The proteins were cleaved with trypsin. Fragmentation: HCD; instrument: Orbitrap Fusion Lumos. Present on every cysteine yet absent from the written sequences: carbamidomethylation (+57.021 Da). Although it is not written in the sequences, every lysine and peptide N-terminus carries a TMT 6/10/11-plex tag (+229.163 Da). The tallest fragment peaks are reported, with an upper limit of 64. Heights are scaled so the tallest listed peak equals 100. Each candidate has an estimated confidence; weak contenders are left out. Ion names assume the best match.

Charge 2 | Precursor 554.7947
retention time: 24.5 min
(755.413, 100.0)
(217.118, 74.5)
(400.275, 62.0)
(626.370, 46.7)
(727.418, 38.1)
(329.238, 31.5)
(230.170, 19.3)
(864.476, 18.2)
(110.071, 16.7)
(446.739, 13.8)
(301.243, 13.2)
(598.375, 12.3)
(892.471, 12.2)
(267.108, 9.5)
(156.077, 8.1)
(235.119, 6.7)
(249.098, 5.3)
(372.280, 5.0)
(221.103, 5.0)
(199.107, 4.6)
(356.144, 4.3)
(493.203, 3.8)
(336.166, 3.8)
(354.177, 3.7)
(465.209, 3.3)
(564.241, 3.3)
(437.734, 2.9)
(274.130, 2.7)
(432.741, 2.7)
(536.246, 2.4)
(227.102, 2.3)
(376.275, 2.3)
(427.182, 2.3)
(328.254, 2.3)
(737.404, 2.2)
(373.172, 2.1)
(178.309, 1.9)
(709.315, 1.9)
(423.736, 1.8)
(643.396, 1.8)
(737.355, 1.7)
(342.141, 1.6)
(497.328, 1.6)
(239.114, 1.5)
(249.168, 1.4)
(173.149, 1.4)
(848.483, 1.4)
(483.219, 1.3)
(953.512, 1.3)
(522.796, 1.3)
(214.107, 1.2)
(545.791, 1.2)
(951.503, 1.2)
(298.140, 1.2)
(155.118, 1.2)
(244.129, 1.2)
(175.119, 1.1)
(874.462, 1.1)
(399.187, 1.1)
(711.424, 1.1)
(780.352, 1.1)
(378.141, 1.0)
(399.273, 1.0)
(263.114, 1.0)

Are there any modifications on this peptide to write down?
No, none.

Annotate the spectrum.
mz,ion
217.118,y2 +PT
354.177,y3 +H
483.219,y4 +E
709.315,y6 +PE
780.352,y7 +A
329.238,b1 +V
400.275,b2 +A
497.328,b3 +P
626.370,b4 +E
755.413,b5 +E
892.471,b6 +H
446.739,b6²⁺
199.107,y2-H2O
336.166,y3-H2O
465.209,y4-H2O
737.404,b5-H2O
874.462,b6-H2O
437.734,b6-H2O²⁺
301.243,a1
372.280,a2
598.375,a4
727.418,a5
864.476,a6
545.791,precursor-H2O²⁺
227.102,internal-PE
235.119,internal-HP
239.114,internal-EH-CO
249.098,internal-EH-H2O
267.108,internal-EH
298.140,internal-APE
356.144,internal-PEE
427.182,internal-APEE
493.203,internal-PEEH
110.071,immonium H
230.170,whole tag

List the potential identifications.
VAPEEHPT
Match confidence: 99%

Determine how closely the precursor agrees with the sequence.
The error is -1.3 ppm relative to the theoretical m/z of 554.7954.

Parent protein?
Actin, alpha skeletal muscle (Acta1, P68134), residues 98 to 105; number of other genes with the same peptide: 4.

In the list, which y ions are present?
y2, y3, y4, y6 and y7.